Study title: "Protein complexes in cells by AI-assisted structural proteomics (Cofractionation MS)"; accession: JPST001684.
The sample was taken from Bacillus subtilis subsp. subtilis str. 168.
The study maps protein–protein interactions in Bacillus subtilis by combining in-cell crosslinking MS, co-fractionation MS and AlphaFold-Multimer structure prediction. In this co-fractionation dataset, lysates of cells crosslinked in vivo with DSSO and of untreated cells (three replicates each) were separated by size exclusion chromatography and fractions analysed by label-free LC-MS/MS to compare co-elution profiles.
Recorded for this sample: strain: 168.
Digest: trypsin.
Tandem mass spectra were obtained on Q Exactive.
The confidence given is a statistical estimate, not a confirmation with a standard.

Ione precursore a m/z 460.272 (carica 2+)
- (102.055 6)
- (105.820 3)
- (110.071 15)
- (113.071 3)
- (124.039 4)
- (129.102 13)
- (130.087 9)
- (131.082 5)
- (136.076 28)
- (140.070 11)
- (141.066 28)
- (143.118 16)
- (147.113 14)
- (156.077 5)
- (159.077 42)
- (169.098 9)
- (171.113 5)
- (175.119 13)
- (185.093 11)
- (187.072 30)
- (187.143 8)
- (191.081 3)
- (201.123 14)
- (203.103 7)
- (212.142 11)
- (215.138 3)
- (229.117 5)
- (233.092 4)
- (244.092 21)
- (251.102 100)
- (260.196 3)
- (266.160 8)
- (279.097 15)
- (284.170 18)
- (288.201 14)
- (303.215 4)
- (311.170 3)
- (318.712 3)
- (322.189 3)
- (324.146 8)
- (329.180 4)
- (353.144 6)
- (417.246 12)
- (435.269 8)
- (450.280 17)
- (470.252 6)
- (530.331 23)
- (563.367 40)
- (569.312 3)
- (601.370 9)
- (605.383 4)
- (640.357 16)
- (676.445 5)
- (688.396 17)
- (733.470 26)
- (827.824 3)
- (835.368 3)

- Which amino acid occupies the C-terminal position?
  Lysine, symbol K.

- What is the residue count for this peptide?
  Peptide length = 8 residues.

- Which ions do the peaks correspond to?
  147.113 (y1 +K), 303.215 (y2 +R), 450.280 (y3 +F), 563.367 (y4 +L), 676.445 (y5 +L), 733.470 (y6 +G), 187.072 (b2 +GE), 244.092 (b3 +G), 470.252 (b5 +LL), 129.102 (y1-H2O), 130.087 (y1-NH3), 159.077 (a2), 102.055 (immonium E)

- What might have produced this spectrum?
  GEGLLFRK
How sure: 0.99

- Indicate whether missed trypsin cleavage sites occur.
  Missed after R7; count 1.

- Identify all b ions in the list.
  b2, b3 and b5.

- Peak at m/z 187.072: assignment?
  Peak at m/z 187.072, assigned b2: the first 2 residues (GE), charge 1+.